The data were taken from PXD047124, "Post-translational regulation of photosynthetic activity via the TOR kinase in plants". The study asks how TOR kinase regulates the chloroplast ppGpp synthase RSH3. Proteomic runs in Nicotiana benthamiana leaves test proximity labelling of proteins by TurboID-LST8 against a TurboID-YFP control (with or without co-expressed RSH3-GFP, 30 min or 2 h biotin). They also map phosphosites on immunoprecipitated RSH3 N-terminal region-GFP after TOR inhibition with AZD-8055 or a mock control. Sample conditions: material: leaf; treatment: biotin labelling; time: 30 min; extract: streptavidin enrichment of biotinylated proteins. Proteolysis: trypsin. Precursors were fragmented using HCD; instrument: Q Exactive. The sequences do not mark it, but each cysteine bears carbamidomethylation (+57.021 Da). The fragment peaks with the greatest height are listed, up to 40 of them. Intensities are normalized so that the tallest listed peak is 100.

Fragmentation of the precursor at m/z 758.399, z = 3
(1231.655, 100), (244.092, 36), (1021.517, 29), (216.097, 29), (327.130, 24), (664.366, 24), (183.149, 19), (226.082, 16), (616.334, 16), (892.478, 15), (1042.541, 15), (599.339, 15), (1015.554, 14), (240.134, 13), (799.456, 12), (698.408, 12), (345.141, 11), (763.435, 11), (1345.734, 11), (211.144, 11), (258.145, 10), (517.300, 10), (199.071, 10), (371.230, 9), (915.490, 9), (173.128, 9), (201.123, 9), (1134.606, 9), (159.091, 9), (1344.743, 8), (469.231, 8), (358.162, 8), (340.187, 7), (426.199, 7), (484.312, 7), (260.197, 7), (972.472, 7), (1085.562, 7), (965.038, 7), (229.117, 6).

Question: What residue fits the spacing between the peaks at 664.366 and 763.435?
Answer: The separation is 99.069, consistent with valine (V) at residue mass 99.068.

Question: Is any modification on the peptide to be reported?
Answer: Negative.

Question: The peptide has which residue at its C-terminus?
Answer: K (lysine).

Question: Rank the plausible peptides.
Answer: NETVDLEKIPIEEVFEQLK (0.99)

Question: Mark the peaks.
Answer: 173.128 int(TV-CO), 183.149 int(IP-CO), 201.123 int(TV), 211.144 int(IP), 216.097 a2, 226.082 b2-H2O, 229.117 int(DL), 240.134 int(EK-H2O), 244.092 b2, 258.145 int(EK), 260.197 y2, 327.130 b3-H2O, 340.187 int(PIE), 345.141 b3, 358.162 int(DLE), 371.230 y3-NH3, 426.199 b4-H2O, 469.231 int(PIEE), 484.312 int(LEKI), 517.300 y4, 616.334 y10^2, 664.366 y5, 763.435 y6, 892.478 y7, 915.490 y15^2, 965.038 y16^2, 1015.554 y17^2, 1021.517 y8, 1042.541 b9, 1134.606 y9, 1231.655 y10, 1344.743 y11

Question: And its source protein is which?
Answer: Plasma membrane ATPase (LOC104244523, A0A1U7YHG3, Nicotiana sylvestris), residues 12 to 30; it is shared, with other genes numbering 1.

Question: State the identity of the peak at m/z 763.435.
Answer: m/z: 763.435 | Ion: y6 | Description: the last 6 residues (VFEQLK), charge 1+

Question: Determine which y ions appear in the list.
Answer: y2, y4, y5, y6, y7, y8, y9, y10, y11, y15, y16 and y17.

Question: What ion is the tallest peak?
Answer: The signal at m/z 1231.655 corresponds to y10, namely the last 10 residues (PIEEVFEQLK), charge 1+.